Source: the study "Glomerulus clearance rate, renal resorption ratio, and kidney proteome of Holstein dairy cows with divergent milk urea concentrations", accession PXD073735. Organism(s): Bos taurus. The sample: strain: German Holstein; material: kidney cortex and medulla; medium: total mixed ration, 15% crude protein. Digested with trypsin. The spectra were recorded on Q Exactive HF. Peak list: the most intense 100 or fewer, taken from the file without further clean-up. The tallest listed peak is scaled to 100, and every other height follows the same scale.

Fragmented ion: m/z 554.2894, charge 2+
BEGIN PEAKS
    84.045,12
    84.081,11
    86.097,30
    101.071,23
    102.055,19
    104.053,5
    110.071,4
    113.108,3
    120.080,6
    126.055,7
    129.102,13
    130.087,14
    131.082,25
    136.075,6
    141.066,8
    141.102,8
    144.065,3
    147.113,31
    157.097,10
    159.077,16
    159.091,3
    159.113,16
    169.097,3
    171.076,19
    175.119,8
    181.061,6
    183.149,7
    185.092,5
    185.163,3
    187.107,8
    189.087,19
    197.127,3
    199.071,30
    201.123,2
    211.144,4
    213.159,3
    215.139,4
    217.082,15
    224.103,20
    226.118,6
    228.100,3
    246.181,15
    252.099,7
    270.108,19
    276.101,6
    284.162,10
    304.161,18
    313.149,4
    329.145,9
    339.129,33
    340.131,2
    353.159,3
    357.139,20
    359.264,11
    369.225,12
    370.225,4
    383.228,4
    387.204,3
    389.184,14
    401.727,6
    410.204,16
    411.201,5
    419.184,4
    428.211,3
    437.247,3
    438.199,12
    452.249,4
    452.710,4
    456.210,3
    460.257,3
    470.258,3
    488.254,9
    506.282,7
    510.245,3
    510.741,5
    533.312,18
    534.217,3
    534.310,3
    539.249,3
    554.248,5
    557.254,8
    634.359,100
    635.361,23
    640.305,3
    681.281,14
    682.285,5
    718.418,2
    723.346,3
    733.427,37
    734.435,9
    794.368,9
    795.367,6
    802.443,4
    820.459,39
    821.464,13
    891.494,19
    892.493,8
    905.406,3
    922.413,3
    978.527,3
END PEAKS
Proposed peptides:
1. ESASVTC(pam)LVK (prob. 99%)
Calculated monoisotopic mass: 1106.5642 Da | Share of listed intensity explained: 63% | Order taken from the database: none
What each peak is: 147.113 y1, 246.181 y2, 359.264 y3, 533.312 y4, 634.359 y5, 733.427 y6, 820.459 y7, 891.494 y8, 978.527 y9, 217.082 b2, 129.102 y1-H2O, 130.087 y1-NH3, 802.443 y7-H2O, 401.727 y7-H2O²⁺, 437.247 y8-H2O²⁺, 199.071 b2-H2O, 270.108 b3-H2O, 357.139 b4-H2O, 456.210 b5-H2O, 557.254 b6-H2O, 102.055 a1, 189.087 a2, 131.082 int SA-CO, 141.066 int SA-H2O, 159.077 int SA, 159.113 int SV-CO, 169.097 int SV-H2O, 185.163 int LV-CO, 187.107 int SV, 201.123 int VT, 213.159 int LV, 276.101 int TC(pam), 387.204 int C(pam)LV, 389.184 int TC(pam)L, 488.254 int VTC(pam)L, 84.045 imm. E-H2O, 84.081 imm. K-NH3, 86.097 imm. L/I, 534.310 y4 M+1, 635.361 y5 M+1, 734.435 y6 M+1, 821.464 y7 M+1, 892.493 y8 M+1
Probably co-isolated: SPQIFDDER/2 at m/z 553.76, with 175.119 y1, 185.092 b2, 304.161 y2, 313.149 b3, 534.217 y4, 681.281 y5, 794.368 y6